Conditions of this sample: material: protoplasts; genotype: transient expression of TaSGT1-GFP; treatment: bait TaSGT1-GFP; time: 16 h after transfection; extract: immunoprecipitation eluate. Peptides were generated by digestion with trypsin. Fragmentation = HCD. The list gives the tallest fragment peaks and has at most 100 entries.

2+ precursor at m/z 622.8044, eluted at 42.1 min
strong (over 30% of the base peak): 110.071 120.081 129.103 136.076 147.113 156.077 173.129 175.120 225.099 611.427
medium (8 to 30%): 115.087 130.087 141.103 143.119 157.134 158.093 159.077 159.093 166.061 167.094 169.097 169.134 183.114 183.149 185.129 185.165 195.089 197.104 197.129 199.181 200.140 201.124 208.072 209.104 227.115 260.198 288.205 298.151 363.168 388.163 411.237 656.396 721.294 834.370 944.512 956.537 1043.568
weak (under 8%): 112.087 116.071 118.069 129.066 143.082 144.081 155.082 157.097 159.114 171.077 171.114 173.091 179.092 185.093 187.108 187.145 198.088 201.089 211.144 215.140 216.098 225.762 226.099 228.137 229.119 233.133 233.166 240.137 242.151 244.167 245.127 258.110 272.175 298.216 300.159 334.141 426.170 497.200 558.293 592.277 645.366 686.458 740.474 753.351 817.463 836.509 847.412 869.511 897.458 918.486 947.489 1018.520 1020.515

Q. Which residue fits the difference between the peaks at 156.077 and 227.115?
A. A gap of 71.038 fits alanine (A), residue mass 71.037.

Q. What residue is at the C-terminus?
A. H, histidine.

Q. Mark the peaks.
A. imm(H) = 110.071; imm(F) = 120.081; imm(Y) = 136.076; y1 = 156.077; a2 = 197.104; y2-H2O = 209.104; b2 = 225.099; y2 = 227.115; y3 = 298.151; ALL internal = 298.216; FDA internal = 334.141; b3 = 388.163; y4 = 411.237; YFD internal = 426.170; YFDA internal = 497.200; b6 = 721.294; b7 = 834.370; y9 = 1020.515

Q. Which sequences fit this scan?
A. SHYFDALLAAH (prob. 0.99)

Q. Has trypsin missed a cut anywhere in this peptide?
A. None.